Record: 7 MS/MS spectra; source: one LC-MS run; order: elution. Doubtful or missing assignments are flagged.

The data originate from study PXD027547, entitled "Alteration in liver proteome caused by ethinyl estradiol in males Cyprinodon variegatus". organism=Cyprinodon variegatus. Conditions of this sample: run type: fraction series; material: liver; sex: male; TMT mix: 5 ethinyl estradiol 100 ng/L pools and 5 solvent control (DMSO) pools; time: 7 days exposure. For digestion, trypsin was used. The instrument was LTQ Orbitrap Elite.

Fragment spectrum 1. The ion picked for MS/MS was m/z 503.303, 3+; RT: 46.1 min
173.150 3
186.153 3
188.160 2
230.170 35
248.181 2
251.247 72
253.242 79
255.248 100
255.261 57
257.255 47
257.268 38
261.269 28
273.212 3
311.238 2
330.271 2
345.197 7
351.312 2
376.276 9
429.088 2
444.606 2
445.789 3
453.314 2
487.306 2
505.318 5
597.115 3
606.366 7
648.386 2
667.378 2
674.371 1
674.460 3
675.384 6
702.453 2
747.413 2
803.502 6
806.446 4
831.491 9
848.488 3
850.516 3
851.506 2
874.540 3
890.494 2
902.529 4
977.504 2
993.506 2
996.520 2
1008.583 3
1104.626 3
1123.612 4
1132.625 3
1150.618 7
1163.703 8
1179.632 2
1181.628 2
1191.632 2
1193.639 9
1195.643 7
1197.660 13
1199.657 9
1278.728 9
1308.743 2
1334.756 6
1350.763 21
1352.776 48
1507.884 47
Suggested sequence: [+229.1629]-DK[+229.1629]EATEK[+229.1629]
Estimated confidence: 80%
Could also be: anything else (20%)
Assignments: 230.170 (intact tag), 345.197 (b1), 376.276 (y1), 487.306 (y2-H2O), 505.318 (y2), 606.366 (y3), 674.460 (a2), 702.453 (b2), 803.502 (a3), 806.446 (y5), 831.491 (b3), 874.540 (a4), 902.529 (b4), 1104.626 (a6), 1132.625 (b6), 1163.703 (y6), 1507.884 (precursor)

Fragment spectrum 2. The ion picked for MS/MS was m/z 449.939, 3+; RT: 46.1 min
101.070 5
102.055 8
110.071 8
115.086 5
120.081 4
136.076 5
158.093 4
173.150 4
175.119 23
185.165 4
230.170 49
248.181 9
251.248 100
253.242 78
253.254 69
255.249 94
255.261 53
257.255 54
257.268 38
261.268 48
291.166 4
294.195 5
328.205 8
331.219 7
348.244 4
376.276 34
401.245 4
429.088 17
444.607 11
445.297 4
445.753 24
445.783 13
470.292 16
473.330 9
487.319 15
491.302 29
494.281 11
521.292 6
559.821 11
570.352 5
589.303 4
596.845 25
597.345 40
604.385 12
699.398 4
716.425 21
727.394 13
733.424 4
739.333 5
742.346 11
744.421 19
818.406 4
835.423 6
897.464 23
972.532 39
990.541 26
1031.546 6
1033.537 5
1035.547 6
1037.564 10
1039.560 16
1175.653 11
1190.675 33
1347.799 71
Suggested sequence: [+229.1629]-TRQELDK[+229.1629]
Estimated confidence: 90%
Could also be: none found
Assignments: 101.070 (imm(Q)), 102.055 (imm(E)), 230.170 (intact tag), 331.219 (b1), 376.276 (y1), 470.292 (b2-NH3), 487.319 (b2), 491.302 (y2), 604.385 (y3), 716.425 (a4), 727.394 (b4-NH3), 733.424 (y4), 744.421 (b4), 972.532 (b6), 1347.799 (precursor)

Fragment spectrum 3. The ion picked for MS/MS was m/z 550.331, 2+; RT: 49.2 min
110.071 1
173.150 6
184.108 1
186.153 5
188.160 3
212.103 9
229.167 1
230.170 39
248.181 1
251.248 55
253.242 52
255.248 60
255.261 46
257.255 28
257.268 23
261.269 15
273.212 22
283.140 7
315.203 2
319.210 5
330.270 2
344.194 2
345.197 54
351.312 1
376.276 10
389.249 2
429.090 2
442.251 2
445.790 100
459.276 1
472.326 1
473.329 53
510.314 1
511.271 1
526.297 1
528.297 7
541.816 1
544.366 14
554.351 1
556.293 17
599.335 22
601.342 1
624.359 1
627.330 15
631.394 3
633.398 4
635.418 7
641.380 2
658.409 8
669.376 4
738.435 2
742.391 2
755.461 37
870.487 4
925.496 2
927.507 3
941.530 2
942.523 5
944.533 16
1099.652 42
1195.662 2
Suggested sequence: not identified

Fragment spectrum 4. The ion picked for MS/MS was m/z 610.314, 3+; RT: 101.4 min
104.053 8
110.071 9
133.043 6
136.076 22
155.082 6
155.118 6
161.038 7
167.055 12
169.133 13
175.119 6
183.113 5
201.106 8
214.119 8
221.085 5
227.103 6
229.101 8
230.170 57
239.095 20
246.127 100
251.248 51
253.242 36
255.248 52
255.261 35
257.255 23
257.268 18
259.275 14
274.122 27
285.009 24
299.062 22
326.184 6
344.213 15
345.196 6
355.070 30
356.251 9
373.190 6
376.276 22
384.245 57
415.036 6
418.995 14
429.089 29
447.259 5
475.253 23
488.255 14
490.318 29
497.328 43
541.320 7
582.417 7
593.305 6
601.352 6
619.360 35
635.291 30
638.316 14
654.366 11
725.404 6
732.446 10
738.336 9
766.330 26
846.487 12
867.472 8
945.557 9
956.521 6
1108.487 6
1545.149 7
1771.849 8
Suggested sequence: [+229.1629]-EEM[+15.9949]MPVAAAYDK[+229.1629]
Estimated confidence: 90%
Could also be: none found
Assignments: 104.053 (imm(M)), 136.076 (imm(Y)), 230.170 (intact tag), 376.276 (y1), 488.255 (b2), 635.291 (b3), 654.366 (y3), 725.404 (y4), 738.336 (a4), 766.330 (b4), 867.472 (y6)

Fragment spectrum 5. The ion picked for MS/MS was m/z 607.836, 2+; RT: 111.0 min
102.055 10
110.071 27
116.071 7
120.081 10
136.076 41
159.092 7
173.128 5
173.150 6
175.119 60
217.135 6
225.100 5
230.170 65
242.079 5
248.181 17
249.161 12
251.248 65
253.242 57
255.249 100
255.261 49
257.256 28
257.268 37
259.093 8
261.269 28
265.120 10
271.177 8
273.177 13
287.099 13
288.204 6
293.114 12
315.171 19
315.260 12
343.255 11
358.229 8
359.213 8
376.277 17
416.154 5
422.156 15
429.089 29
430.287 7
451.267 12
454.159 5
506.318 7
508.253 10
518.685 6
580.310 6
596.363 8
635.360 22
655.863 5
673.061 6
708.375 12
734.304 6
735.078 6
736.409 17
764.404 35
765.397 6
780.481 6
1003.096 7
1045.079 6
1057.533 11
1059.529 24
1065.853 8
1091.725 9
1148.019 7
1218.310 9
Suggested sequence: [+229.1629]-LYEEYLR
Estimated confidence: 80%
Could also be: anything else (20%)
Assignments: 102.055 (imm(E)), 136.076 (imm(Y)), 175.119 (y1), 230.170 (intact tag), 271.177 (y2-NH3), 288.204 (y2), 315.260 (a1), 343.255 (b1), 422.156 (int. YEE), 451.267 (y3), 506.318 (b2), 580.310 (y4), 635.360 (b3), 736.409 (a4), 764.404 (b4)

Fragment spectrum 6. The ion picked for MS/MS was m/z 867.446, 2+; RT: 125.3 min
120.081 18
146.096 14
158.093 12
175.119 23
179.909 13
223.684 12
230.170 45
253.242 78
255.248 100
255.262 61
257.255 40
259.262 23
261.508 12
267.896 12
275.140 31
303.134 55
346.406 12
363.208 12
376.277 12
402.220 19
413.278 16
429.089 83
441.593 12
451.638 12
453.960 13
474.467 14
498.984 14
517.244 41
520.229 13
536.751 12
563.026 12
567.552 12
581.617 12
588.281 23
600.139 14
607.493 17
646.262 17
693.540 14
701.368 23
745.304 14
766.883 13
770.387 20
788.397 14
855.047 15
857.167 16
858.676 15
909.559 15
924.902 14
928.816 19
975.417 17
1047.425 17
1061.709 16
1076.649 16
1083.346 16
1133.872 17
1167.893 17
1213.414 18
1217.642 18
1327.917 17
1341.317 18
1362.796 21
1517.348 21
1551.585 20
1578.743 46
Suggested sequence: [+229.1629]-GDDALSILENSQSR
Estimated confidence: 90%
Could also be: none found
Assignments: 158.093 (y1-NH3), 175.119 (y1), 230.170 (intact tag), 402.220 (b2), 517.244 (b3), 588.281 (b4), 701.368 (b5), 770.387 (b6-H2O), 788.397 (b6), 1217.642 (y11)

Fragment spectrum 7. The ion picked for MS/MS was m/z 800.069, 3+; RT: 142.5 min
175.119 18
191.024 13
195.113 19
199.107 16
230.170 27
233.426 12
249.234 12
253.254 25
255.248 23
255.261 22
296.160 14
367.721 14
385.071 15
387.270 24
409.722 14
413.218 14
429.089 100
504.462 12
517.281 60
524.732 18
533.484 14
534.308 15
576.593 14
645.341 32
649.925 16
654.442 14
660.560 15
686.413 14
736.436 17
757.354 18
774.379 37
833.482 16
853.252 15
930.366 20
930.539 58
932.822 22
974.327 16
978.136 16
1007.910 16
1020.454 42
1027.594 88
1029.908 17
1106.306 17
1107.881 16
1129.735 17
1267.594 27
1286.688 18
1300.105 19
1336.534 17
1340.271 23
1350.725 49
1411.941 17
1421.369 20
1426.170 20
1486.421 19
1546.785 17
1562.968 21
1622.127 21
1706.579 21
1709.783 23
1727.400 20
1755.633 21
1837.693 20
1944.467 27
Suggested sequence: [+229.1629]-TADQENC[+57.0215]PPEPPFAIDVIR
Estimated confidence: 99%
Could also be: none found
Assignments: 175.119 (y1), 230.170 (intact tag), 387.270 (y3), 413.218 (int. PPFA), 517.281 (b3), 645.341 (b4), 686.413 (y6), 757.354 (b5-NH3), 774.379 (b5), 833.482 (y7), 930.539 (y8), 1027.594 (y9), 1350.725 (y12)